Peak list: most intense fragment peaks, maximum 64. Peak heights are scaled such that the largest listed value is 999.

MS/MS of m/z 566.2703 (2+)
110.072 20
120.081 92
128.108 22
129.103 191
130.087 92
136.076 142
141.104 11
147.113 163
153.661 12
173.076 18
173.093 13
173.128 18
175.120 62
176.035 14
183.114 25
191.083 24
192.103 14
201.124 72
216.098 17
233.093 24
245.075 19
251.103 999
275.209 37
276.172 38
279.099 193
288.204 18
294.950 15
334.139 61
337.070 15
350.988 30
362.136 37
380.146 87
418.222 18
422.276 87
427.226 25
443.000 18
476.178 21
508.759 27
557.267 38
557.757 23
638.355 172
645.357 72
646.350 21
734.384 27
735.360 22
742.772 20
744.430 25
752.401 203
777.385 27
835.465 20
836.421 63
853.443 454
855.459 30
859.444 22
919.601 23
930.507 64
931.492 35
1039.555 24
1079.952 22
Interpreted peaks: y1 at 147.113 | y2 at 275.209 | y3 at 422.276 | y5 at 638.355 | y6 at 752.401 | y7 at 853.443 | y7++ at 427.226 | y8++ at 508.759 | b2 at 279.099 | b3 at 380.146 | y1-H2O at 129.103 | y1-NH3 at 130.087 | y6-H2O at 734.384 | y6-NH3 at 735.360 | y7-NH3 at 836.421 | y7-H2O++ at 418.222 | b3-H2O at 362.136 | b4-H2O at 476.178 | a2 at 251.103 | parent-H2O++ at 557.267 | parent-NH3++ at 557.757 | internal-TN at 216.098 | internal-FK at 276.172 | immonium F at 120.081 | immonium Y at 136.076
Proposed peptide: DYTNSEFKK - very high, 99%
Modified residues: none | Share of listed intensity explained: 78% | Cleavages seen: 7 of 8 | Species: Homo sapiens | Order not shown by the fragments: S5-E6

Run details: Sample species: Homo sapiens. MS/MS fragmentation: HCD.